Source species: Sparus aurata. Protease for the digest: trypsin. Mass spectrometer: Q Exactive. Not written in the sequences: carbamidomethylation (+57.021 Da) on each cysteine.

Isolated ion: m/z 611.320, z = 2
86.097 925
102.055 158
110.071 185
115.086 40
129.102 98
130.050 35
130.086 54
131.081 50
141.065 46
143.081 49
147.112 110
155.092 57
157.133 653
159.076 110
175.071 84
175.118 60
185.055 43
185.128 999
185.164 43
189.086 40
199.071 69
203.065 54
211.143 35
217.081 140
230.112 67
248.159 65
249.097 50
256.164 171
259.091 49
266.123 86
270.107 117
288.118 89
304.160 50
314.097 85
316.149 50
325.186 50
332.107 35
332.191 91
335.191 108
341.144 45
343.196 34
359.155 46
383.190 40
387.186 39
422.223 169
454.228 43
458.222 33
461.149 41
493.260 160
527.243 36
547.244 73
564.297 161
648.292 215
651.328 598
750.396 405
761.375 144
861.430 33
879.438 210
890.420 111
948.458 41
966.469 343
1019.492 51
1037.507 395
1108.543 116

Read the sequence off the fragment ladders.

The precursor sits at m/z 611.320 with charge 2+, so the neutral mass is 1220.625 Da.

Series: y; read from: C-terminus; start: water plus a proton (19.018):
y1 147.112: +128.094 = K
y2 248.159: +101.047 = T
y3 335.191: +87.032 = S
y4 422.223: +87.032 = S
y5 493.260: +71.037 = A
y6 564.297: +71.037 = A
y7 651.328: +87.031 = S
y8 750.396: +99.068 = V
y9 879.438: +129.042 = E
y10 966.469: +87.031 = S
y11 1037.507: +71.038 = A
y12 1108.543: +71.036 = A
What is left from the last y ion to MH+: 113.09 = L/I

b series (read from the N-terminus; start 1.007, a proton):
b2 185.128: +184.121 = tentatively A + L/I, order unknown
b3 256.164: +71.036 = A
b4 343.196: +87.032 = S

The match is the peptide LAASEVSAASSTK. Its calculated mass is 1220.625 Da. The steps do not tell L from I, so the letters chosen there are not shown by the ladders.

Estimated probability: 0.99
Identified fragments: 147.112 is y1 | 248.159 is y2 | 335.191 is y3 | 422.223 is y4 | 493.260 is y5 | 564.297 is y6 | 651.328 is y7 | 750.396 is y8 | 879.438 is y9 | 966.469 is y10 | 1037.507 is y11 | 1108.543 is y12 | 185.128 is b2 | 256.164 is b3 | 343.196 is b4 | 129.102 is y1-H2O | 130.086 is y1-NH3 | 861.430 is y9-H2O | 948.458 is y10-H2O | 1019.492 is y11-H2O | 325.186 is b4-H2O | 454.228 is b5-H2O | 157.133 is a2 | 115.086 is internal AA-CO | 131.081 is internal AS-CO | 141.065 is internal AS-H2O | 143.081 is internal AA | 159.076 is internal AS | 175.071 is internal SS | 189.086 is internal ST | 199.071 is internal SE-H2O | 217.081 is internal SE | 230.112 is internal AAS | 270.107 is internal ASE-H2O | 288.118 is internal ASE | 316.149 is internal SEV | 359.155 is internal AASE | 387.186 is internal ASEV | 86.097 is imm(L/I) | 102.055 is imm(E)
Likely interfering peptide: DSEELTNEER (2+), giving 175.118 is y1 | 203.065 is b2 | 304.160 is y2 | 332.107 is b3 | 461.149 is b4 | 547.244 is y4 | 648.292 is y5 | 761.375 is y6 | 890.420 is y7